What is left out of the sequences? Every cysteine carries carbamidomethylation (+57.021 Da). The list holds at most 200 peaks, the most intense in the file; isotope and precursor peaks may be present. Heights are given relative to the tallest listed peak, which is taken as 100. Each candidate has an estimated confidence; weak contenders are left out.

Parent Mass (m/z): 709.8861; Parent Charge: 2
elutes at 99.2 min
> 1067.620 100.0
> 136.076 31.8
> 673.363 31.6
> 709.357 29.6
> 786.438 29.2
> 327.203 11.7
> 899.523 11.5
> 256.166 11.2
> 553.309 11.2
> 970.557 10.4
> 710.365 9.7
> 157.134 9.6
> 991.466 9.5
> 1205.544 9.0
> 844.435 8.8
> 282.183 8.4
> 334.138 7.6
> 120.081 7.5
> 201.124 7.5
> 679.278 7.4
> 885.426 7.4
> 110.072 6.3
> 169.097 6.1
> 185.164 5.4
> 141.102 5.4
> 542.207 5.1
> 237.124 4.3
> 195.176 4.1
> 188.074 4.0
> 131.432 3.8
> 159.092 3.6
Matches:
  STYPALLGLEQAR, 90%
Elemental formula: C63H103N17O20
Theoretical neutral mass: 1417.7565 Da
Mass error: +0.8 ppm
Explained intensity: 56%
Bonds covered: 5 of 12
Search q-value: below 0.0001
Neutral mass: 1417.758 Da
Stretches of unproven order: S1-Y3, G8-R13
Fragment assignments: 136.076 (immonium Y), 141.102 (int PA-CO), 169.097 (int PA), 334.138 (b3-H2O), 673.363 (y6), 786.438 (y7), 899.523 (y8), 970.557 (y9), 1067.620 (y10)

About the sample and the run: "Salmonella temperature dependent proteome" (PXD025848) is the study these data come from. Sample source (organism): Salmonella enterica subsp. enterica serovar Typhimurium str. 14028S. Sample details: strain: 14028s (NCTC 12023); genotype: wild type; material: whole cell lysate; treatment: growth temperature 20 °C; medium: LB medium. Protease: trypsin. Acquisition was done on Q Exactive.